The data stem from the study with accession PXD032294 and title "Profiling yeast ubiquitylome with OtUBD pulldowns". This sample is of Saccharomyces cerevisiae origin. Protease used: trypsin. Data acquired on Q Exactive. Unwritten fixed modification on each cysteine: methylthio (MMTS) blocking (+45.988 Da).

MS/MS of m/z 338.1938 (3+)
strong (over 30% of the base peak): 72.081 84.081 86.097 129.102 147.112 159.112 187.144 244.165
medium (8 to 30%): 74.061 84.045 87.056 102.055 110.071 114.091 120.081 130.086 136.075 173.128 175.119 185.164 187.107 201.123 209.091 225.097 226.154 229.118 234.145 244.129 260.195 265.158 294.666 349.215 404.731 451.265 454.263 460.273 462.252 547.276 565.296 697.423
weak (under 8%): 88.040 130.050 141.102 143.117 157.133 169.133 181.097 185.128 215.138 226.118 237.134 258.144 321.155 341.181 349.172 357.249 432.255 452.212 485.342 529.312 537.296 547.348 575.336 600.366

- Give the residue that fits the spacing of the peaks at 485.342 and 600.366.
  Gap of 115.024 observed, consistent with residue mass 115.027 for aspartate (D).

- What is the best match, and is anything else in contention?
  SVEPDKLPK (99%)

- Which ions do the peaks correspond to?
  {"86.097": "Imm-L/I", "159.112": "a2", "72.081": "Imm-V", "84.081": "Imm-K-NH3", "129.102": "y1-H2O", "147.112": "y1", "244.165": "y2", "404.731": "y7-H2O++", "130.086": "y1-NH3", "201.123": "int VE-CO", "187.107": "b2", "102.055": "Imm-E", "349.215": "y6++", "84.045": "Imm-E-H2O", "697.423": "y6", "226.154": "y2-H2O", "244.129": "int DK", "454.263": "y8-H2O++", "229.118": "int VE", "74.061": "y1++", "88.040": "Imm-D", "357.249": "y3", "341.181": "int PDK", "600.366": "y5", "485.342": "y4"}

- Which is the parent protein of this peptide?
  YAP1-binding protein 1 (YBP1, P38315), residues 647 to 655.

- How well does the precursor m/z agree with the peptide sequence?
  m/z calculated: 338.1940. Resulting error: -0.5 ppm.